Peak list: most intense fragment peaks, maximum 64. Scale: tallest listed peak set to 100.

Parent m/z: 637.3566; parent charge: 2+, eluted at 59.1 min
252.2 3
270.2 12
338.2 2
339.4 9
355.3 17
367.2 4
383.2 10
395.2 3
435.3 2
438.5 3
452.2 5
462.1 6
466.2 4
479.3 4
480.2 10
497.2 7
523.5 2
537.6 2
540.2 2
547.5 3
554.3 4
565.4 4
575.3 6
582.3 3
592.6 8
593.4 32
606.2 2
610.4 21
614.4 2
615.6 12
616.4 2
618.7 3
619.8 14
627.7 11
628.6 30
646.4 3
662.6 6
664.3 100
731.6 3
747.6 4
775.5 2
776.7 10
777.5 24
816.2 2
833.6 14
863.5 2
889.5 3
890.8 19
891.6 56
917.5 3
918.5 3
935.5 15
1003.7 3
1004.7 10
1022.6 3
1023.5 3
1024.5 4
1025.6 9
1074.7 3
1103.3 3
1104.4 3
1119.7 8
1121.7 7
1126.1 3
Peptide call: GPDINLPEVSVK[Label:13C(6)] (0.99)
Chemical formula: C50[13C]6H94N14O19; Calculated mass: 1272.7021 Da; Error: -2.7 ppm; Explained intensity: 66%; Protein's organism: Mus musculus; Order taken from the database: G1-P2, P7-E8
Peak annotations: 339.4 y3, 438.5 y4, 664.3 y6, 777.5 y7, 891.6 y8, 1004.7 y9, 1119.7 y10, 270.2 b3, 383.2 b4, 497.2 b5, 610.4 b6, 935.5 b9, 1022.6 b10, 1121.7 b11, 646.4 y6-H2O, 479.3 b5-H2O, 480.2 b5-NH3, 593.4 b6-NH3, 917.5 b9-H2O, 918.5 b9-NH3, 355.3 a4, 582.3 a6, 628.6 p-H2O++

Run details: The sample under study is from Mus musculus. Conditions of this sample: strain: TtT/GF; material: cultured cells; silac mix: vehicle (light) and TGFβ (heavy); fraction: fraction 3. Cleavage enzyme: trypsin. Acquisition was done on LTQ Orbitrap. Fragment tolerance: 0.5 m/z.